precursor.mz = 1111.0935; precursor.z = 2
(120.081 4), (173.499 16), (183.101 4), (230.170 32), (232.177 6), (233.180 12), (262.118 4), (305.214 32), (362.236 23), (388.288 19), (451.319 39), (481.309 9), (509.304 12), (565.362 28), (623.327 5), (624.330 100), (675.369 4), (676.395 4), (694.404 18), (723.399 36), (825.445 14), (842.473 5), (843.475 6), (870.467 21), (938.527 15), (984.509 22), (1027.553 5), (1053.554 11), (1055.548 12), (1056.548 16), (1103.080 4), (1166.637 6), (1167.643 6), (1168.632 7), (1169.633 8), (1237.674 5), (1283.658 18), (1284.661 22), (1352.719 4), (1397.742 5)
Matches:
- [+304.2071]-GFDVFNALDLMENK[+304.2071] | 99%
Calculated monoisotopic mass: 2220.1746 Da; Precursor mass error: -1.0 ppm; Cleavages seen: 13 of 13; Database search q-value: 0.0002; Order taken from the database: none
Explained peaks:
120.08: immonium F
262.12: int(FN)
305.21: whole tag
362.24: b1
451.32: y1
481.31: a2
509.30: b2
565.36: y2
624.33: b3
676.40: y3-18
694.40: y3
723.40: b4
825.45: y4
842.47: a5
870.47: b5
938.53: y5
984.51: b6
1027.55: a7
1053.55: y6
1055.55: b7
1166.64: y7
1167.64: y7 isotope
1168.63: b8
1169.63: b8 isotope
1237.67: y8
1283.66: b9
1284.66: b9 isotope

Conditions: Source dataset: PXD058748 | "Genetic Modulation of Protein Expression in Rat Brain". The sample was sourced from Rattus norvegicus. The digestion used trypsin. Data were collected with HCD fragmentation on Orbitrap Fusion.